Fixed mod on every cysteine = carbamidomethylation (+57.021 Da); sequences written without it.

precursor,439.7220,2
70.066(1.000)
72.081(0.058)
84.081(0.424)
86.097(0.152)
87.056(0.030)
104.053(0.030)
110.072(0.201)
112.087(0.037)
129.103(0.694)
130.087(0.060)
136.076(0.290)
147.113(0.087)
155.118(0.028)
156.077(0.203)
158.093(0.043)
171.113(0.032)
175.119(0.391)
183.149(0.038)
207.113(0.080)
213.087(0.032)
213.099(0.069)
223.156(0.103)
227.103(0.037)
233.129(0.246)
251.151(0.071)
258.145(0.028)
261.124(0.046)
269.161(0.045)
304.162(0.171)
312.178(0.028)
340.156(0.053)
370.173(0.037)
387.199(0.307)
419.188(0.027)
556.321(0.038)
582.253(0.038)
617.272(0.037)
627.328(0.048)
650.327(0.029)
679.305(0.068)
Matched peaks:
- 175.119: y1 +R
- 304.162: y2 +E
- 419.188: y3 +D
- 582.253: y4 +Y
- 679.305: y5 +P
- 340.156: y5 2+
- 158.093: y1-NH3
- 70.066: immonium P
- 84.081: immonium K-NH3
- 112.087: immonium R-NH3
- 136.076: immonium Y
Peptide: KAPYDER (99%)
PTMs: none
Monoisotopic mass: 877.4294 Da
Intensity explained: 47%
Cleavages seen: 5 of 6
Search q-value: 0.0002
Residues whose order the peaks leave open: K1-A2

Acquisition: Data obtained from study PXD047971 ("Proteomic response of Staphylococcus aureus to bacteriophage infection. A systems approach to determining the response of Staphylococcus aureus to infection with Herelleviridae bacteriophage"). The sample material stems from Staphylococcus aureus. Experimental condition: strain: SA191REV (sequence type 239); material: cells; medium: LB. Peptides were produced with trypsin as the protease. Acquisition instrument: Q Exactive HF.